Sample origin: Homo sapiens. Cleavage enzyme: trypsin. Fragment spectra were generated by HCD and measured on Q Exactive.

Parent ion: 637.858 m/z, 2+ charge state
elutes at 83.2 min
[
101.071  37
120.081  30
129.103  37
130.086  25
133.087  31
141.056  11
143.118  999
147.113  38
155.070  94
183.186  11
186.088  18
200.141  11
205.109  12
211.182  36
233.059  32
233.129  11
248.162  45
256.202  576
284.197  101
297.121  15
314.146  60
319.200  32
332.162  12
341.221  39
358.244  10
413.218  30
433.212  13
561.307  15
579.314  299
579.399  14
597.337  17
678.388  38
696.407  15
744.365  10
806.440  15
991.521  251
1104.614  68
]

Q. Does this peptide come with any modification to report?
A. Yes. Mods: carbamidomethylation on the N-terminus.

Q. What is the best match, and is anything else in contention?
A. [+57.0215]-ILGQQVPYATK (90%)

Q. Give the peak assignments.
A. 101.071: imm Q, 129.103: y1-H2O, 130.086: y1-NH3, 143.118: a1, 147.113: y1, 186.088: internal GQ, 248.162: y2, 256.202: a2, 284.197: b2, 314.146: internal GQQ, 319.200: y3, 332.162: internal PYA, 341.221: b3, 413.218: internal GQQV, 433.212: internal PYAT, 561.307: y5-H2O, 579.314: y5, 597.337: b5, 678.388: y6, 696.407: b6, 806.440: y7, 991.521: y9, 1104.614: y10